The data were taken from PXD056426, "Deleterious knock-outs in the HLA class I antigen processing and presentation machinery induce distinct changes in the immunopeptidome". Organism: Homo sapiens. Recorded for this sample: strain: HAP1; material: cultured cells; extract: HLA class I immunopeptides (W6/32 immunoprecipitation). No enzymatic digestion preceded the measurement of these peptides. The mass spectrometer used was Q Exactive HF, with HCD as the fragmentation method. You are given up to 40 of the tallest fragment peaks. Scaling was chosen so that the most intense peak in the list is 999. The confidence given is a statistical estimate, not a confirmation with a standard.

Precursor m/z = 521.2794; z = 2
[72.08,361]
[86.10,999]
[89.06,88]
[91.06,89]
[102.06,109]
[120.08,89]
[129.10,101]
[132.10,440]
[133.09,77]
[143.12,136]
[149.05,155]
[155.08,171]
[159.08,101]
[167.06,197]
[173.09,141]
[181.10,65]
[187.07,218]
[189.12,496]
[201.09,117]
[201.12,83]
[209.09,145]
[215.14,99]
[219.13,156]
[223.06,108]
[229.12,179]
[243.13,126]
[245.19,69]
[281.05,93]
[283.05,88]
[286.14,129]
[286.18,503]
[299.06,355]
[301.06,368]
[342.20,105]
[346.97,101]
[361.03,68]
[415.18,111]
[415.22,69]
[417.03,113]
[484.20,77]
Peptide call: GEVELVEPGL
ID confidence: 0.99
Mods: none | Theoretical neutral mass: 1040.5390 Da | Precursor mass error: +5.0 ppm | Bond coverage: 7 of 9 | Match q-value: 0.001 | Neutral mass: 1040.544 Da | Order not fixed by the main ion series: G1-E2, L5-V6
Peak identities:
| m/z | ion |
|---|---|
| 86.10 | L/I immonium |
| 286.18 | y3 |
| 189.12 | y2 |
| 132.10 | y1 |
| 72.08 | V immonium |
| 187.07 | b2 |
| 229.12 | int EV |
| 155.08 | int PG |
| 286.14 | b3 |
| 243.13 | int EL |
| 415.18 | b4 |
| 102.06 | E immonium |
| 342.20 | int VEL |
| 159.08 | a2 |
| 215.14 | int EL-CO |
| 201.12 | int EV-CO |
| 415.22 | y4 |